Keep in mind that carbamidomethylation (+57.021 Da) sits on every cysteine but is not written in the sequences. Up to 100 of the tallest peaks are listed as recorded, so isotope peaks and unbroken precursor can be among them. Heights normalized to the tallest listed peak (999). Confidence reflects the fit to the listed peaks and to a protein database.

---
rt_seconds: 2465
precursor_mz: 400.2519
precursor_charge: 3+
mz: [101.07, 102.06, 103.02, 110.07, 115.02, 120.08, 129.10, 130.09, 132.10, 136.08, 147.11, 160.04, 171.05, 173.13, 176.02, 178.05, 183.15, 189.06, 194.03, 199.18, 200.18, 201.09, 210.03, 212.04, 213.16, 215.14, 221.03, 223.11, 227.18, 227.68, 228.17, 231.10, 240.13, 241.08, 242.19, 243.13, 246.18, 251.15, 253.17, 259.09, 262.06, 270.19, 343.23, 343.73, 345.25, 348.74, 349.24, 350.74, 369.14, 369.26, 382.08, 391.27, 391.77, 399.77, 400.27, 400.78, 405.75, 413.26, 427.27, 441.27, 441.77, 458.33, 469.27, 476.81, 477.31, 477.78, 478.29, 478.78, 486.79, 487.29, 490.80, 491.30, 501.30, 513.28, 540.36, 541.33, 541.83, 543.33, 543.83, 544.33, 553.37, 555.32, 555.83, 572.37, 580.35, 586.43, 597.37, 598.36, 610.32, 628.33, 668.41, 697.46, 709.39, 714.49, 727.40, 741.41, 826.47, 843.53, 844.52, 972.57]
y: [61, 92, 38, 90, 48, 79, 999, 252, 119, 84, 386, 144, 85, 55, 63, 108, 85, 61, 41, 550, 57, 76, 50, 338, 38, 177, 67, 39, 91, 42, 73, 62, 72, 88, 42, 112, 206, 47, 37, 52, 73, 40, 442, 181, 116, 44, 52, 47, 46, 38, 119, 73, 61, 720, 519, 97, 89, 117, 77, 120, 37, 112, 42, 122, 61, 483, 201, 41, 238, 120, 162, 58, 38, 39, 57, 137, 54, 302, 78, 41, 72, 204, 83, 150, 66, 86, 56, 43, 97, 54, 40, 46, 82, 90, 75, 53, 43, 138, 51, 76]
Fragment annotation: 101.07 immonium Q | 102.06 immonium E | 129.10 y1-H2O | 130.09 y1-NH3 | 147.11 y1 | 173.13 y3^2 | 199.18 a2 | 200.18 a2 M+1 | 227.18 b2 | 228.17 y2-H2O | 246.18 y2 | 345.25 y3 | 349.24 y6-NH3^2 | 413.26 y7-H2O^2 | 458.33 y4 | 477.78 y8-H2O^2 | 478.29 y8-H2O^2 M+1 | 478.78 y8-H2O^2 M+2 | 486.79 y8^2 | 487.29 y8^2 M+1 | 543.33 y9^2 | 543.83 y9^2 M+1 | 544.33 y9^2 M+2 | 586.43 y5 | 697.46 y6-NH3 | 714.49 y6 | 741.41 b6 | 843.53 y7 | 972.57 y8
Candidates, best first:
  LIEEQKIVVK, very strong, 99%
Modifications: none | Elemental formula: C55H99N13O16 | Matched intensity: 42%

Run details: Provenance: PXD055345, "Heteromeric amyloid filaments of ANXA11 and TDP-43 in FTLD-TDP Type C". Organism of origin: Homo sapiens. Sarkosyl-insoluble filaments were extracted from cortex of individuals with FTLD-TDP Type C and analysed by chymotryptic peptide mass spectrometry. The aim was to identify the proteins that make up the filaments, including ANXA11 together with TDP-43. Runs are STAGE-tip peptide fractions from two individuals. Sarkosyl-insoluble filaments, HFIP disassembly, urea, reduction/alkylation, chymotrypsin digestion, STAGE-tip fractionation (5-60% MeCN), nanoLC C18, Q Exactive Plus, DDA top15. Sample conditions: material: prefrontal cortex, sarkosyl-insoluble filament extract; clinical group: FTLD-TDP type C; extract: sarkosyl-insoluble, chymotrypsin digest; fraction: 2. Proteolysis: chymotrypsin. Peptides were fragmented with HCD and the spectra were recorded on Q Exactive Plus.